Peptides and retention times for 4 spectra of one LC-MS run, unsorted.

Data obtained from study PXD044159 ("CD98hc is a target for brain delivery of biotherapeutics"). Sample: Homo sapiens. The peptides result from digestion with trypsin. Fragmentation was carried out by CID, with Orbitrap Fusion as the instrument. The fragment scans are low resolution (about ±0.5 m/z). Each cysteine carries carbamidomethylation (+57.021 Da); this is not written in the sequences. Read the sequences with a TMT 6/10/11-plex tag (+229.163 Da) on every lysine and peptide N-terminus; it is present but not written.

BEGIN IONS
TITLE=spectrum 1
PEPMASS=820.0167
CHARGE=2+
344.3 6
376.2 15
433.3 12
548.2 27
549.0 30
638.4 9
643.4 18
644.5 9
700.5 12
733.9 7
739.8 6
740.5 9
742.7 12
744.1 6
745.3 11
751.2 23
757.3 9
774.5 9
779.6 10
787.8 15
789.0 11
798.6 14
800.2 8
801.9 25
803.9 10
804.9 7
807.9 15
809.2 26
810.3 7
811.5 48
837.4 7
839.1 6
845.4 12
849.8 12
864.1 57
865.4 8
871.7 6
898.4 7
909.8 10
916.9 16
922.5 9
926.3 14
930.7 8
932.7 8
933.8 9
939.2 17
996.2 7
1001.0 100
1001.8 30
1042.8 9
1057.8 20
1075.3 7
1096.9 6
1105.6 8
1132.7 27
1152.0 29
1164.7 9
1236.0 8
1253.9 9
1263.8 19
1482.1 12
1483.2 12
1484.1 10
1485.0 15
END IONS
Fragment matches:
- 376.2: y1 +K
- 638.4: y3 +YV
- 865.4: y5 +NI
- 433.3: y5(2+)
- 1253.9: y8 +FQI
- 774.5: b4
- 1001.8: b6 +NI
- 1164.7: b7 +Y
- 1263.8: b8 +V
- 643.4: b3-18
- 757.3: b4-17
- 811.5: p-18(2+)
- 644.5: b3-18 13C
First choice: RFQINIYVK (highly likely)
Recorded at 102.0 min

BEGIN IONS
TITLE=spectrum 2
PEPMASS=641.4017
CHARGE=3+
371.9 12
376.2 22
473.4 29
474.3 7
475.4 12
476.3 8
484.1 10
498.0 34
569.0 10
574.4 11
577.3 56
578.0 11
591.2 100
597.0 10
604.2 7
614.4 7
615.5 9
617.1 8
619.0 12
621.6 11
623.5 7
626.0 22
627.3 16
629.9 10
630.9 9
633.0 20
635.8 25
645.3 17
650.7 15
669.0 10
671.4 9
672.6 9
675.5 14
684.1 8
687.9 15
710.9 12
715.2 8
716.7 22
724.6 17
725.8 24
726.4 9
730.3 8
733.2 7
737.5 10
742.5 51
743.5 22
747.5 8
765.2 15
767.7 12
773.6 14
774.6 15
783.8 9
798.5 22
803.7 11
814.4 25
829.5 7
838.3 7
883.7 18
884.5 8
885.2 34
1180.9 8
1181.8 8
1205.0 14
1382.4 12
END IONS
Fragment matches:
- 376.2: y1 +K
- 475.4: y2 +V
- 574.4: y3 +V
- 645.3: y4 +A
- 742.5: y5 +P
- 371.9: y5(2+)
- 498.0: b4(2+)
- 1180.9: b5 +W
- 591.2: b5(2+)
- 724.6: b8(2+) +PAV
- 829.5: b3-18
- 765.2: b9-18(2+)
- 743.5: y5 13C
First choice: KYPFWPAVVK (almost certain)
Recorded at 126.0 min

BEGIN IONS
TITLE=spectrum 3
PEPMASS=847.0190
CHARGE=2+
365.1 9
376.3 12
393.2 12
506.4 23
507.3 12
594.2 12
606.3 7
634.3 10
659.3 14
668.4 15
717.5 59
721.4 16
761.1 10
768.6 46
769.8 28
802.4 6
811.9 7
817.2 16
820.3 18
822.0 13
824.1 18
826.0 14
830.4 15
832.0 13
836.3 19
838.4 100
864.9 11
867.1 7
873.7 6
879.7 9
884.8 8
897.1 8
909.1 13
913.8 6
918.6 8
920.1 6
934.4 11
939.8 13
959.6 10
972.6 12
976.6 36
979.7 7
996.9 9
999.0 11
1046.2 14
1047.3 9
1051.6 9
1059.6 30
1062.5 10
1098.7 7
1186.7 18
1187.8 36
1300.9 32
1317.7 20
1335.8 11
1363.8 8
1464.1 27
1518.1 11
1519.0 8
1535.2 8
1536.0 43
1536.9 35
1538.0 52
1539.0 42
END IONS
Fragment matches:
- 376.3: y1 +K
- 507.3: y2 +M
- 717.5: y4 +PL
- 873.7: y5 +R
- 972.6: y6 +V
- 1059.6: y7 +S
- 1187.8: y8 +Q
- 1300.9: y9 +L
- 393.2: b1 +Y
- 506.4: b2 +L
- 634.3: b3 +Q
- 721.4: b4 +S
- 820.3: b5 +V
- 976.6: b6 +R
- 1186.7: b8 +PL
- 1317.7: b9 +M
- 802.4: b5-18
- 959.6: b6-17
- 365.1: a1
- 606.3: a3
- 838.4: p-18(2+)
First choice: YLQSVRPLMK (almost certain)
Recorded at 87.7 min

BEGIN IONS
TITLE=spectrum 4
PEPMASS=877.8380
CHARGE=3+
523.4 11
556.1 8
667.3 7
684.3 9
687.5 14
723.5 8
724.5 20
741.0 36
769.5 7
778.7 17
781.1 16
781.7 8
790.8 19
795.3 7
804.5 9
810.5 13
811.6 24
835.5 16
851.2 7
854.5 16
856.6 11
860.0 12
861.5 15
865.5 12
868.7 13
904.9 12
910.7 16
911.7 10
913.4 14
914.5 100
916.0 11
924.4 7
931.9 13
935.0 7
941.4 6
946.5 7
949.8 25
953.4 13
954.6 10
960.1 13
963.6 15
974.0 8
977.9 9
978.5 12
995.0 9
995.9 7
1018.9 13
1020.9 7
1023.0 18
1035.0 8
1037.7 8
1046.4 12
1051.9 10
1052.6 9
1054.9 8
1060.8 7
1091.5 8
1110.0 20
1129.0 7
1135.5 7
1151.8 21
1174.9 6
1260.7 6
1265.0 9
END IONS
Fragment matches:
- 523.4: y2 +FK
- 724.5: y5 +GGS
- 811.6: y6 +S
- 1052.6: y8 +QL
- 1151.8: y9 +V
- 1265.0: y10 +I
- 861.5: b6
- 684.3: b11(2+)
- 741.0: b12(2+) +I
- 790.8: b13(2+) +V
- 854.5: b14(2+) +Q
- 1129.0: b20(2+)
First choice: LFVASNQGALHIVQLSGGSFK (almost certain)
Recorded at 153.0 min